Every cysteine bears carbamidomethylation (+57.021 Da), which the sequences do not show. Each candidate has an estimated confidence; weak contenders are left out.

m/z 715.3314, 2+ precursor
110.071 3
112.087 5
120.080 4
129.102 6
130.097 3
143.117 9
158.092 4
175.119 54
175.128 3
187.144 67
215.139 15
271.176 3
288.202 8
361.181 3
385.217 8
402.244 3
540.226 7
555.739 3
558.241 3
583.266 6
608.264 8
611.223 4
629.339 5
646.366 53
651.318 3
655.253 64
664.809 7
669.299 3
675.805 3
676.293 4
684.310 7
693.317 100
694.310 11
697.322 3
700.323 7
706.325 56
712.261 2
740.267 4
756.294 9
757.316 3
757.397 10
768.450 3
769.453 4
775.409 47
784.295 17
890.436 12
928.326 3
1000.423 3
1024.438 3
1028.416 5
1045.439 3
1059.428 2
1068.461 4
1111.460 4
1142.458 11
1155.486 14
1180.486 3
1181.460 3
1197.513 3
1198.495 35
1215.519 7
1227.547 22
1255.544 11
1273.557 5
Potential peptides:
- TISSEDEPFNLR plus a sodium ion in place of a proton (+21.982 Da), site not determined [90%]
Fragment annotation:
110.071 3 ?
112.087 5 immonium R-NH3
120.080 4 immonium F
129.102 6 ?
130.097 3 ?
143.117 9 ?
158.092 4 y1-NH3
175.119 54 y1
175.128 3 ?
187.144 67 a2
215.139 15 b2
271.176 3 y2-NH3
288.202 8 y2
361.181 3 ?
385.217 8 y3-NH3
402.244 3 y3
540.226 7 b5
555.739 3 y9-H2O²⁺
558.241 3 ?
583.266 6 ?
608.264 8 y10²⁺
611.223 4 ?
629.339 5 y5-NH3
646.366 53 y5
651.318 3 ?
655.253 64 b6
664.809 7 y11²⁺
669.299 3 ?
675.805 3 ?
676.293 4 ?
684.310 7 ?
693.317 100 ?
694.310 11 ?
697.322 3 ?
700.323 7 ?
706.325 56 precursor-H2O²⁺
712.261 2 ?
740.267 4 ?
756.294 9 ?
757.316 3 ?
757.397 10 y6-H2O
768.450 3 ?
769.453 4 ?
775.409 47 y6
784.295 17 b7
890.436 12 y7
928.326 3 ?
1000.423 3 a9
1024.438 3 y8-NH3
1028.416 5 b9
1045.439 3 ?
1059.428 2 ?
1068.461 4 ?
1111.460 4 y9-NH3
1142.458 11 b10
1155.486 14 ?
1180.486 3 ?
1181.460 3 ?
1197.513 3 y10-H2O
1198.495 35 y10-NH3
1215.519 7 y10
1227.547 22 a11
1255.544 11 b11
1273.557 5 ?

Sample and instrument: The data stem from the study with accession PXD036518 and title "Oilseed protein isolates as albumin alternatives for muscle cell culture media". The peptides come from proteins digested with trypsin. Spectra were recorded on Orbitrap Exploris 480 using HCD fragmentation.